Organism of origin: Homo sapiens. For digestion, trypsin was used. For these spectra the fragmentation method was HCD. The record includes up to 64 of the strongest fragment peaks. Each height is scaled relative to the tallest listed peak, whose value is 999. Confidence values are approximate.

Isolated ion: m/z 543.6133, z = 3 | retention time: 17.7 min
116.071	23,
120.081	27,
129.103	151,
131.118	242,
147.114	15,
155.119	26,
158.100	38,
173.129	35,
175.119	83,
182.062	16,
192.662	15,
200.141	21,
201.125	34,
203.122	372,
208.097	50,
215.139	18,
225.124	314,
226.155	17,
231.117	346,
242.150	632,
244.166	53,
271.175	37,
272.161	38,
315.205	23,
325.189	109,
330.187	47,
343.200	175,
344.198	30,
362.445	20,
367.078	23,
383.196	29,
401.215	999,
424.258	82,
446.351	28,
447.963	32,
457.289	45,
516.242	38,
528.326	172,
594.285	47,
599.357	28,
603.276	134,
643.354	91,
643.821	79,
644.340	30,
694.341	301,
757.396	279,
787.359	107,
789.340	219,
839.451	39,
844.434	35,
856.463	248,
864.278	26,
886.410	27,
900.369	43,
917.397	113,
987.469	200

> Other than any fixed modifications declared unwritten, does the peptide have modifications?
No, there is none to report.

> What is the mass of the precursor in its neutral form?
Applying (m/z − 1.00728) × 3 yields 1627.818 Da.

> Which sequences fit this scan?
IQTVAAKQGESDPER (99%)

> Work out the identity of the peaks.
y1 = 175.119, y3 = 401.215, y4 = 516.242, y5 = 603.276, y7 = 789.340, y8 = 917.397, y11^2 = 594.285, y12^2 = 643.821, y13^2 = 694.341, b2 = 242.150, b3 = 343.200, y8-NH3 = 900.369, b2-NH3 = 225.124, b3-H2O = 325.189, b4-H2O = 424.258, a3 = 315.205, int. TV-CO = 173.129, int. AK = 200.141, int. TV = 201.125, int. AAK = 271.175, int. TVA = 272.161